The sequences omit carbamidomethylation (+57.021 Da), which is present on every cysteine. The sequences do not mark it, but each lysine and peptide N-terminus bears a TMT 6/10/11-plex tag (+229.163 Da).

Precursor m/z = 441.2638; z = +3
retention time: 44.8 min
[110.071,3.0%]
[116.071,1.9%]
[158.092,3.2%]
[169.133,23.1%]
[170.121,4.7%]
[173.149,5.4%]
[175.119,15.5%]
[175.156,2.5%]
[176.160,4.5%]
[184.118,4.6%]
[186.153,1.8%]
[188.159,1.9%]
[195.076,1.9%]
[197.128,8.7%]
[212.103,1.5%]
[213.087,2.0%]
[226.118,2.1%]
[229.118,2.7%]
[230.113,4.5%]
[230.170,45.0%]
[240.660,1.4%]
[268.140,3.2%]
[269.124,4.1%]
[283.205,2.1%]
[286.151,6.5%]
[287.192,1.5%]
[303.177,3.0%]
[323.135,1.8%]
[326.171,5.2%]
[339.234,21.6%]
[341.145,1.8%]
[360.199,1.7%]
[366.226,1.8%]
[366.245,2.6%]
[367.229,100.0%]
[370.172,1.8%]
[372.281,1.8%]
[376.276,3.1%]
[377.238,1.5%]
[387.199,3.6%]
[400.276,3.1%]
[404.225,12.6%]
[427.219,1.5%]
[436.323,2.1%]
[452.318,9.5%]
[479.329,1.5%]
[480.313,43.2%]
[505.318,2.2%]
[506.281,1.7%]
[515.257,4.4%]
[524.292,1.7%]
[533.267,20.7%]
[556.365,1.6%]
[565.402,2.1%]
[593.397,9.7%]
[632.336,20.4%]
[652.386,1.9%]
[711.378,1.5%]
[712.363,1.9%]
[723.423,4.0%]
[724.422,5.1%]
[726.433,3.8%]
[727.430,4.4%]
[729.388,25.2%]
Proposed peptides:
1. HLLPVETQR	very strong
Precursor mass error: -1.6 ppm; Bond coverage: 8 of 8; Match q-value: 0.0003; Organism: Mus musculus; Order not fixed by the main ion series: none
Peak assignments: [(175.119, "y1+"), (303.177, "y2+"), (404.225, "y3+"), (533.267, "y4+"), (632.336, "y5+"), (729.388, "y6+"), (367.229, "b1+"), (184.118, "b1++"), (480.313, "b2+"), (240.660, "b2++"), (593.397, "b3+"), (158.092, "y1-NH3+"), (286.151, "y2-NH3+"), (387.199, "y3-NH3+"), (515.257, "y4-H2O+"), (711.378, "y6-H2O+"), (712.363, "y6-NH3+"), (339.234, "a1+"), (452.318, "a2+"), (565.402, "a3+"), (169.133, "PV-CO internal"), (197.128, "PV internal"), (212.103, "TQ-H2O internal"), (229.118, "VE internal"), (230.113, "TQ internal"), (326.171, "PVE internal"), (427.219, "PVET internal"), (110.071, "immonium H"), (230.170, "intact tag")]

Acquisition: This one is from Mus musculus. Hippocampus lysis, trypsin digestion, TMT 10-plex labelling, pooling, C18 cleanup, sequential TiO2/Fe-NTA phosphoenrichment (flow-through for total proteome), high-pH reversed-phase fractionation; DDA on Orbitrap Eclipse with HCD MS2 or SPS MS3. Experimental condition: strain: C57BL/6J background; material: hippocampus; time: postnatal day 20; extract: total proteome (phospho-enrichment flow-through), high-pH reversed-phase fraction; tmt mix: 5 control and 5 Ndr1/2 double knockout hippocampi; fraction: high-pH fraction 4. Protease: trypsin. How were the spectra acquired? On Orbitrap Eclipse, using HCD.